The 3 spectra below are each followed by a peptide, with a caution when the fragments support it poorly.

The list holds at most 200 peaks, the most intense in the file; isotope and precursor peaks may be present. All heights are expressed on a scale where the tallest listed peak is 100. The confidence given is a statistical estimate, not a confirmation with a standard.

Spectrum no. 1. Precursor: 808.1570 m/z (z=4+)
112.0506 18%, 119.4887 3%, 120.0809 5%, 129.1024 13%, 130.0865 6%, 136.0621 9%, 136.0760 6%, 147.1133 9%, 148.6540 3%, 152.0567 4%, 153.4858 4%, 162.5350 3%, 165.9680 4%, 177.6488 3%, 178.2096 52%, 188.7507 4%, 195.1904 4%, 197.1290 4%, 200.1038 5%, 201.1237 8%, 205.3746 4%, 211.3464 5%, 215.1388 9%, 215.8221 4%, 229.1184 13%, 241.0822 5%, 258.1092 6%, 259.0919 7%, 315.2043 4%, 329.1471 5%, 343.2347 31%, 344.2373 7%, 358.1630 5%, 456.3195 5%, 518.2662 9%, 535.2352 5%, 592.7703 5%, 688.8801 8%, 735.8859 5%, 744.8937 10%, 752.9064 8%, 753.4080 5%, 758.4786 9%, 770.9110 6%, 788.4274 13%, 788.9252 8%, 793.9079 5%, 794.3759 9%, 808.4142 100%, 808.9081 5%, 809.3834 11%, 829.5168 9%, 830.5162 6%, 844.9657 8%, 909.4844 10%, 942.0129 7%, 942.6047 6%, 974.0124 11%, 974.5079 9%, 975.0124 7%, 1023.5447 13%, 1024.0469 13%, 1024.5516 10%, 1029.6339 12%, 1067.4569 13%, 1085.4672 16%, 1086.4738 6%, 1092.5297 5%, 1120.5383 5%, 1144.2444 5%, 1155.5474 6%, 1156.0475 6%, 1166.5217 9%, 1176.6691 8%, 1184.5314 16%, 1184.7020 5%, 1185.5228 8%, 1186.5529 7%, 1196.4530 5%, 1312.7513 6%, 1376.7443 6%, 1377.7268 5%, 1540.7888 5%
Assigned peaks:
y1 +K 147.1133
y3 +PV 343.2347
y4 +L 456.3195
y7 +SSK 758.4786
y8 +A 829.5168
y9 +L 942.6047
y10 +S 1029.6339
y11 +M(ox) 1176.6691
y13 +EA 1376.7443
y13++ 688.8801
y14++ +Q 752.9064
y15++ +A 788.4274
y16++ +L 844.9657
y17++ +E 909.4844
y18++ +E 974.0124
y19++ +V 1023.5447
b5 518.2662
b7 +FE 794.3759
b10 +M(ox)SG 1085.4672
b11 +V 1184.5314
y1-H2O 129.1024
y1-NH3 130.0865
y13-CH4SO 1312.7513
y18-CH4SO++ 942.0129
b10-H2O 1067.4569
b11-CH4SO 1120.5383
b11-H2O 1166.5217
int(PV) 197.1290
int(AQ) 200.1038
int(TV) 201.1237
int(VE) 229.1184
int(EE-H2O) 241.0822
int(QE) 258.1092
int(EE) 259.0919
int(AQE) 329.1471
int(VEE) 358.1630
F immonium 120.0809
y3 isotope 344.2373
y14++ isotope 753.4080
y15++ isotope 788.9252
y8 isotope 830.5162
y18++ isotope 974.5079
y18++ 2nd isotope 975.0124
y19++ isotope 1024.0469
y19++ 2nd isotope 1024.5516
b10 isotope 1086.4738
b11 isotope 1185.5228
y13 isotope 1377.7268
Possible peptides:
- LGTVM(ox)FEM(ox)SGVVEELAQEAM(ox)SLASSKLPVK (98%)
Theoretical neutral mass: 3228.5968 Da; Precursor mass error: +0.7 ppm; Backbone bonds with an ion: 18 of 29; Stretches of unproven order: L1-M5, F6-E7, M8-G10, E18-A19, S24-K26, P28-V29

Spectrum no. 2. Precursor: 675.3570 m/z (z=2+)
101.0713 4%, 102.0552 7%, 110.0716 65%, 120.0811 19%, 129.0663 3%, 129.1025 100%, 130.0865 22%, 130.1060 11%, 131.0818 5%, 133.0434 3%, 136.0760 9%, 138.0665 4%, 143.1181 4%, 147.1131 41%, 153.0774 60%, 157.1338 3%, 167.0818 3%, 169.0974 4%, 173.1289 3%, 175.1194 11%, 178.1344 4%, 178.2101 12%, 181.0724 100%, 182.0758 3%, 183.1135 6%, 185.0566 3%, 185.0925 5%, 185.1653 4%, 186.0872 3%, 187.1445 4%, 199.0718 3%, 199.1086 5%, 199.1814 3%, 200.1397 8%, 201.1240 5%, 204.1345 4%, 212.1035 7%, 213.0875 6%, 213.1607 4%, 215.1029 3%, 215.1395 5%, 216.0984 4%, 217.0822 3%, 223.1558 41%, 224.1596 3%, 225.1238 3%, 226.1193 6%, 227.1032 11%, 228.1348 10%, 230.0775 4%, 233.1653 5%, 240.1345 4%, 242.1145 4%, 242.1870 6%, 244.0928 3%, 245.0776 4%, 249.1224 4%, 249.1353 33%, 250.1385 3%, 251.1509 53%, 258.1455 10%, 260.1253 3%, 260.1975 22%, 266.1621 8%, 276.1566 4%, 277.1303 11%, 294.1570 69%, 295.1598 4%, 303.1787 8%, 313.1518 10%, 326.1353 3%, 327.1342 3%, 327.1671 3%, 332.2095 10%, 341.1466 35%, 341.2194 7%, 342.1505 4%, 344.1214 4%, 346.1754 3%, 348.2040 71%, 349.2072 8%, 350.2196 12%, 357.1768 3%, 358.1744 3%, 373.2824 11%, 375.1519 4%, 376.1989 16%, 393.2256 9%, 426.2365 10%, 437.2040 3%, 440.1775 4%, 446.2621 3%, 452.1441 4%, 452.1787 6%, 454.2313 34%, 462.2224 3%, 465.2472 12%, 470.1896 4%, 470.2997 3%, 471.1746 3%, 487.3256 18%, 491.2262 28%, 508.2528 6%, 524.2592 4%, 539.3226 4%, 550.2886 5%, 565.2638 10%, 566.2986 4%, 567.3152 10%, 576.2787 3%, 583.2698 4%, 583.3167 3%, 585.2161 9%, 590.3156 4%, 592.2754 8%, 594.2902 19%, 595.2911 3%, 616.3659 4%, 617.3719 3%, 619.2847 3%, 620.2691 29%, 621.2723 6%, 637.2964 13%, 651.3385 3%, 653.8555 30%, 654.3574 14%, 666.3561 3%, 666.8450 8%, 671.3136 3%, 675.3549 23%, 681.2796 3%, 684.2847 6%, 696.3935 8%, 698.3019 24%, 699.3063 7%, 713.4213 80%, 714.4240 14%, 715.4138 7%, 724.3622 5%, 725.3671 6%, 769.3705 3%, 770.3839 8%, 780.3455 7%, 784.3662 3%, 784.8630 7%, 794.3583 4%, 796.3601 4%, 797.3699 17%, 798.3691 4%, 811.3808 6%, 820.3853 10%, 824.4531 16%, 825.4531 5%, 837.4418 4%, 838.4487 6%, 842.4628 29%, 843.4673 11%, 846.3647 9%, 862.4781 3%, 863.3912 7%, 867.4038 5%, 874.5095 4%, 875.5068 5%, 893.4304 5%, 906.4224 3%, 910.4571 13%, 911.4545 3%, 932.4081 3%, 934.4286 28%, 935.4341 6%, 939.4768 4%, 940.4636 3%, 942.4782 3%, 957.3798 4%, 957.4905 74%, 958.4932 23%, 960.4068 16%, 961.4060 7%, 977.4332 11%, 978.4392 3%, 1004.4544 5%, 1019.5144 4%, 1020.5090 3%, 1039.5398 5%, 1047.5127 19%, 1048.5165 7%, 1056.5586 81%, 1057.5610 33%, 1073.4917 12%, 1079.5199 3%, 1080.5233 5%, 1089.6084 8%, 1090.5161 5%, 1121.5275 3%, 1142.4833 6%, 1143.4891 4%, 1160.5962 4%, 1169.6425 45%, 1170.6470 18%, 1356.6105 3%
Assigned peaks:
y1 +K 147.1131
y2 +I 260.1975
y3 +L 373.2824
y4 +N 487.3256
y5 +Q(deam) 616.3659
y6 +P 713.4213
y7 +E 842.4628
y8 +D 957.4905
y9 +V 1056.5586
y10 +L 1169.6425
y1-H2O 129.1025
y1-NH3 130.0865
y2-H2O 242.1870
y4-NH3 470.2997
y6-NH3 696.3935
y7-H2O 824.4531
y8-H2O 939.4768
y8-NH3 940.4636
y9-NH3 1039.5398
b6-H2O++ 358.1744
int(PQ(deam)N) 341.1466
int(NLI) 341.2194
int(Q(deam)NL) 357.1768
int(PQ(deam)NL) 454.2313
int(EPQ(deam)N) 470.1896
int(DEPQ(deam)) 471.1746
int(PQ(deam)NLI) 567.3152
E immonium 102.0552
H immonium 110.0716
y1-H2O isotope 130.1060
int(PQ(deam)N) isotope 342.1505
y5 isotope 617.3719
y6 isotope 714.4240
y7-H2O isotope 825.4531
y7 isotope 843.4673
y8 isotope 958.4932
y9 isotope 1057.5610
y10 isotope 1170.6470
Possible peptides:
- (ac)-HLVDEPQ(deam)NLIK as its M+1 isotope (85%)
- (ac)-HLVDEPQN(deam)LIK as its M+1 isotope (5%)
Theoretical neutral mass: 1347.7034 Da; Backbone bonds with an ion: 10 of 10; Stretches of unproven order: none

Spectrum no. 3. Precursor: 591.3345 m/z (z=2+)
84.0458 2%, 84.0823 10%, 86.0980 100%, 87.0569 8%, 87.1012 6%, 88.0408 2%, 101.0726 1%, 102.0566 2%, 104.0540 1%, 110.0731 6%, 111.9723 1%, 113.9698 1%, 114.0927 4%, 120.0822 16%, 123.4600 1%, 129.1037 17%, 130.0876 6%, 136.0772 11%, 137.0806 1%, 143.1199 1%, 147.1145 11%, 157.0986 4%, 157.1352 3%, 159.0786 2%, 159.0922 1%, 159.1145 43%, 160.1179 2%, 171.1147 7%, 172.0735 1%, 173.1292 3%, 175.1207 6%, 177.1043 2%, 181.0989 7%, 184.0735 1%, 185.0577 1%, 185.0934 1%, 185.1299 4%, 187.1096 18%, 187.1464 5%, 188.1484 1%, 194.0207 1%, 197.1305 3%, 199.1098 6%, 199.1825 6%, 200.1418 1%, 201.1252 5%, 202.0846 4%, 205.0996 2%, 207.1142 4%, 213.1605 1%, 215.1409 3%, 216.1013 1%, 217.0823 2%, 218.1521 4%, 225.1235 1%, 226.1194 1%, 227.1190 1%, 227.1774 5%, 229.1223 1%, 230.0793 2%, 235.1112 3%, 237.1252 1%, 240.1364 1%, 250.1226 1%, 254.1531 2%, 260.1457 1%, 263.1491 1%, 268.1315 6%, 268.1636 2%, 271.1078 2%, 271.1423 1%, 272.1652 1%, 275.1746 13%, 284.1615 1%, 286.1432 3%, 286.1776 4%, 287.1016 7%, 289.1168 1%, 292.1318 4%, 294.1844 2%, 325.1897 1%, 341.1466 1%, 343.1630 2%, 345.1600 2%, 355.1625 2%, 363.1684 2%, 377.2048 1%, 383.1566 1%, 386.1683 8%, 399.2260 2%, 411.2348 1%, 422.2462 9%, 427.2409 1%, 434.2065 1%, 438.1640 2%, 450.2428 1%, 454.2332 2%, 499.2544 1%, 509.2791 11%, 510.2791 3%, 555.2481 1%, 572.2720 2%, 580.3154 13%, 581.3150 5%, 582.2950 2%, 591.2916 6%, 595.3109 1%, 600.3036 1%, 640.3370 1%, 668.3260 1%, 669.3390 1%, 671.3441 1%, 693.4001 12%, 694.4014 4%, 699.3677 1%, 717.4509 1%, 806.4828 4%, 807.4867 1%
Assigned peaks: none
Possible peptides: unassigned

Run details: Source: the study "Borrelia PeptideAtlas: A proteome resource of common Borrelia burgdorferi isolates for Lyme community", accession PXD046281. Species sampled: Borreliella burgdorferi.